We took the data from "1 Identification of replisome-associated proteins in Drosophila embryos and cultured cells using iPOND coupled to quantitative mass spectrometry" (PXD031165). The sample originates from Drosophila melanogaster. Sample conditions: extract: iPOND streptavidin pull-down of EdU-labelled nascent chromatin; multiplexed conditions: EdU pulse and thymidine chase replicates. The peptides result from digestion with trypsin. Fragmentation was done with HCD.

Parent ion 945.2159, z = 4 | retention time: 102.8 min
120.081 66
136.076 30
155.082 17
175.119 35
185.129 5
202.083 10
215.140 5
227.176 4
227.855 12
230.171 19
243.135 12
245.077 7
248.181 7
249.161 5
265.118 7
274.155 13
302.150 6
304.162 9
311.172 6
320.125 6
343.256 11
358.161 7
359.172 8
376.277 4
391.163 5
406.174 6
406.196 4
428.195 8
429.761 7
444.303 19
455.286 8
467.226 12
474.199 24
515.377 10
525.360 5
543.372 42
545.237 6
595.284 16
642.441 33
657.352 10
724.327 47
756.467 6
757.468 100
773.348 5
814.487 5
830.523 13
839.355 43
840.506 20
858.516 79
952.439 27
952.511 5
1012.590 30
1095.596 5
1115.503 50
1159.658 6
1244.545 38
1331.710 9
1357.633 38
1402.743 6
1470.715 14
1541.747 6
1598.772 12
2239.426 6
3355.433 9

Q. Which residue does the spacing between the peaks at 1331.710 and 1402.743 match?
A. Observed 71.033, residue mass 71.037, matched to alanine (A).

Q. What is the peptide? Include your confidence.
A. [TMT6plex]-LTVVDTPGFGDAIDNSNSFGAILEYIDEQYER
Assignment confidence: 99%
Alternative assignments: none

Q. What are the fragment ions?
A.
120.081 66 immonium F
136.076 30 immonium Y
155.082 17 int. PG
175.119 35 y1+
185.129 5 int. AI
202.083 10 int. NS
215.140 5 int. LE-CO
227.176 4 int. IL
227.855 12 ?
230.171 19 whole tag
243.135 12 int. LE
245.077 7 int. DE
248.181 7 ?
249.161 5 ?
265.118 7 ?
274.155 13 ?
302.150 6 int. PGF
304.162 9 y2+
311.172 6 ?
320.125 6 int. FGD
343.256 11 b1+
358.161 7 int. IDE
359.172 8 int. PGFG
376.277 4 ?
391.163 5 int. FGDA
406.174 6 int. NSFG
406.196 4 int. LEY
428.195 8 ?
429.761 7 ?
444.303 19 b2+
455.286 8 ?
467.226 12 y3+
474.199 24 int. PGFGD
515.377 10 a3+
525.360 5 b3-H2O+
543.372 42 b3+
545.237 6 int. PGFGDA
595.284 16 y4+
642.441 33 b4+
657.352 10 ?
724.327 47 y5+
756.467 6 ?
757.468 100 b5+
773.348 5 ?
814.487 5 ?
830.523 13 a6+
839.355 43 y6+
840.506 20 b6-H2O+
858.516 79 b6+
952.439 27 y7+
952.511 5 ?
1012.590 30 b8+
1095.596 5 ?
1115.503 50 y8+
1159.658 6 b9+
1244.545 38 y9+
1331.710 9 b11+
1357.633 38 y10+
1402.743 6 b12+
1470.715 14 y11+
1541.747 6 y12+
1598.772 12 y13+
2239.426 6 ?
3355.433 9 ?

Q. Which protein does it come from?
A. Septin-1 (Septin1, P42207), residues 95 to 126.

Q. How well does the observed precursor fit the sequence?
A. By calculation the m/z is 945.2138, which means an error of +2.2 ppm.

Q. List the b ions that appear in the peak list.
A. b1, b2, b3, b4, b5, b6, b8, b9, b11 and b12.